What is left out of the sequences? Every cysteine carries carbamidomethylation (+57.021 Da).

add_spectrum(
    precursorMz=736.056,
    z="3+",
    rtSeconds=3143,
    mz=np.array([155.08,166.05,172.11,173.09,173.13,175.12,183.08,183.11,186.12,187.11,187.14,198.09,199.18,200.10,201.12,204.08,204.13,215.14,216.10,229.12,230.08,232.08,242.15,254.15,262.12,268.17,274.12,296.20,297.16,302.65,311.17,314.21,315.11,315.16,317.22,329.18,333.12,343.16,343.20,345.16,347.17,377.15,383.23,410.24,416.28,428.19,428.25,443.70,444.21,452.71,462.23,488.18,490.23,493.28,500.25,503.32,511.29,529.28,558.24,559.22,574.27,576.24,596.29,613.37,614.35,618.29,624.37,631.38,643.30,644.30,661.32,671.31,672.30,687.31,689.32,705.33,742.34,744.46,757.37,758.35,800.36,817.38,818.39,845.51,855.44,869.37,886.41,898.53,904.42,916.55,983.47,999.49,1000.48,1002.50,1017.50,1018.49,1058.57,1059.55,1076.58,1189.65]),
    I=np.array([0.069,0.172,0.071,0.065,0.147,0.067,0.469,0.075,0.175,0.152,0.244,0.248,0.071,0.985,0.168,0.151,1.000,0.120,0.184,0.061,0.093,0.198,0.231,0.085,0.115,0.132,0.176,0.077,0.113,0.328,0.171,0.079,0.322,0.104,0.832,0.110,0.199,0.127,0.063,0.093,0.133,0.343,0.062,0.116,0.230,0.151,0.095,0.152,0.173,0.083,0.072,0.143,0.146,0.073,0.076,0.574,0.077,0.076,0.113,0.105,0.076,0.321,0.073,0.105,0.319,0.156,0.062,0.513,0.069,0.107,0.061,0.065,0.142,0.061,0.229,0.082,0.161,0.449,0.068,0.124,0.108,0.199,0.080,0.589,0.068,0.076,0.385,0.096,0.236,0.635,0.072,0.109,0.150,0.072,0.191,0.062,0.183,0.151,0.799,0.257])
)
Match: AQFNDLQSLLCATLQSVLGK - 99%
Modifications: only the fixed ones; Elemental formula: C96H160N26O31S; Cleavages seen: 16 of 19; Source protein: Importin subunit beta 1 (EmuJ_000807600, A0A068Y6U9); Organism: Echinococcus multilocularis; Precursor neutral mass: 2205.146 Da
Ions assigned:
mz,ion
155.08,internal AT-H2O
172.11,a2
173.09,internal AT
173.13,internal SL-CO
183.08,b2-NH3
183.11,internal SL-H2O
186.12,y2-H2O
187.11,y2-NH3
187.14,internal TL-CO
198.09,internal QS-H2O
200.10,b2
201.12,internal SL
204.08,internal CA-CO
204.13,y2
215.14,internal TL
216.10,internal QS
229.12,internal DL
230.08,internal ND
232.08,internal CA
242.15,internal LQ
262.12,internal FN
274.12,internal LC
296.20,internal SLL-H2O
297.16,internal QSV-H2O
311.17,internal LQS-H2O
314.21,internal SLL
315.11,internal CAT-H2O
315.16,internal QSV
317.22,y3
329.18,internal LQS
333.12,internal CAT
343.16,internal NDL
347.17,b3
377.15,internal FND
416.28,y4
428.25,internal LQSV
444.21,internal DLQS
490.23,internal FNDL
503.32,y5
559.22,b5-NH3
576.24,b5
613.37,y6-H2O
614.35,y6-NH3
631.38,y6
671.31,b6-H2O
672.30,b6-NH3
689.32,b6
744.46,y7
800.36,b7-NH3
817.38,b7
845.51,y8
886.41,b8-H2O
898.53,y9-H2O
904.42,b8
916.55,y9
999.49,b9-H2O
1017.50,b9
1058.57,y10-H2O
1059.55,y10-NH3
1076.58,y10

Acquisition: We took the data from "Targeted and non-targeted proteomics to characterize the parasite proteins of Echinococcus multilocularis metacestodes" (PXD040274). Organism of origin: Echinococcus multilocularis. The sample was digested using trypsin. Note that fragmentation was by HCD.